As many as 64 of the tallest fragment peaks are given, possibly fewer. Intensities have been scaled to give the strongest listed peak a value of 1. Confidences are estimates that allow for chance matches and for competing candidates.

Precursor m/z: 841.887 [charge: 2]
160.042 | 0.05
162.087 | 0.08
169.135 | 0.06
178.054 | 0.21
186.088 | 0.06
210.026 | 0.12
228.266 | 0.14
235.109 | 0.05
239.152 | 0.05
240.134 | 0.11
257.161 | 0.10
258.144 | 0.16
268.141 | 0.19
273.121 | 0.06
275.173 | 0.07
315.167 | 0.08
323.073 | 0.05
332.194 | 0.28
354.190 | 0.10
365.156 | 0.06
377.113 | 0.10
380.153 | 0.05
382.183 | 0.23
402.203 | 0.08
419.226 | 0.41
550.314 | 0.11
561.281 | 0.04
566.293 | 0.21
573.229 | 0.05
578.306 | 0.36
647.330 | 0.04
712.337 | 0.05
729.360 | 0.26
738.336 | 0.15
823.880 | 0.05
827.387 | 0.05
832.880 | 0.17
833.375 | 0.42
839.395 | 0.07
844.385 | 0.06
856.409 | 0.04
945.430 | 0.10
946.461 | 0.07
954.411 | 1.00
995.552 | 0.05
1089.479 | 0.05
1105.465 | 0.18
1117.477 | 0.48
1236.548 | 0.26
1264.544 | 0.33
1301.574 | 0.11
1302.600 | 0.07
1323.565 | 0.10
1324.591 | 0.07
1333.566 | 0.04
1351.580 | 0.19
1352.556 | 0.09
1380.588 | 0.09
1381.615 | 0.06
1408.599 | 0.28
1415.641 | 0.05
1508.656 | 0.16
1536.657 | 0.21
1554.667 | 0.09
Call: (pyro)-QRNPVC(cam)TDYFSGQK
Match probability: 99%
Could also be: nothing close
Modifications: cyclisation to pyroglutamate on the N-terminus and carbamidomethylation on C6
Chemical formula: C72H107N21O24S
Precursor neutral mass: 1681.759 Da
Stretches of unproven order: Q1-R2, P4-V5
Interpreted peaks: int GQ = 186.09; int FS = 235.11; y2-18 = 257.16; y2-17 = 258.14; b2 = 268.14; int SGQ = 273.12; y2 = 275.17; y3-17 = 315.17; y3 = 332.19; a3 = 354.19; b3-17 = 365.16; int C(cam)TD = 377.11; b3 = 382.18; y4-17 = 402.20; y4 = 419.23; a5 = 550.31; b5-17 = 561.28; y5 = 566.29; b5 = 578.31; y6-17 = 712.34; y6 = 729.36; b6 = 738.34; precursor-18^2 = 832.88; precursor-17^2 = 833.38; y7 = 844.39; y8 = 945.43; b8 = 954.41; a9 = 1089.48; y9 = 1105.47; b9 = 1117.48; a10 = 1236.55; b10 = 1264.54; y11 = 1301.57; b11-18 = 1333.57; b11 = 1351.58; b12 = 1408.60; y12 = 1415.64; a13 = 1508.66; b13 = 1536.66

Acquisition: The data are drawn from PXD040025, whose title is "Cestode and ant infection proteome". Sample source (organism): Temnothorax nylanderi. Proteolytic enzyme: trypsin. These are HCD spectra acquired on Q Exactive HF.